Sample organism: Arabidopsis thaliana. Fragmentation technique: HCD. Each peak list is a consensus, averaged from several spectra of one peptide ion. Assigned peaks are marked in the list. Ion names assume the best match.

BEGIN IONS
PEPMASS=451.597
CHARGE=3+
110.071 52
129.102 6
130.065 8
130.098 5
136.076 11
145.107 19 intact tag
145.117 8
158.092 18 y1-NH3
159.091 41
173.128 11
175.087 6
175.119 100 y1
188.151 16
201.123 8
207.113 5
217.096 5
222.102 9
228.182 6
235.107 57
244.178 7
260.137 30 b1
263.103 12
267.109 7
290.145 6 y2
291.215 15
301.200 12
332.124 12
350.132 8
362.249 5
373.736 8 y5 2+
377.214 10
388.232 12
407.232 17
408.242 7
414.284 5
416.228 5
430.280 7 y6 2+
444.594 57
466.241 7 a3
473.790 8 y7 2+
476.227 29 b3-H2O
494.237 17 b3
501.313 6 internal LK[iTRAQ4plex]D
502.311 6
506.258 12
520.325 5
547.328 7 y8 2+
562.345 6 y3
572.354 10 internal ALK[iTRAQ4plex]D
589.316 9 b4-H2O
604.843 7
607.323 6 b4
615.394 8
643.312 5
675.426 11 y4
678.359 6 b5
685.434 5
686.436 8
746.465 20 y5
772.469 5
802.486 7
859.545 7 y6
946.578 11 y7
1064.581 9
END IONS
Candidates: {"[iTRAQ4plex]-DFSLALK[iTRAQ4plex]DR": "99%"}
Matched intensity: 40%; From protein: Oxygen-evolving enhancer protein 3-2, chloroplastic (PSBQ2, Q41932); Location: 110-118; Taxon: Arabidopsis thaliana; Order not shown by the fragments: none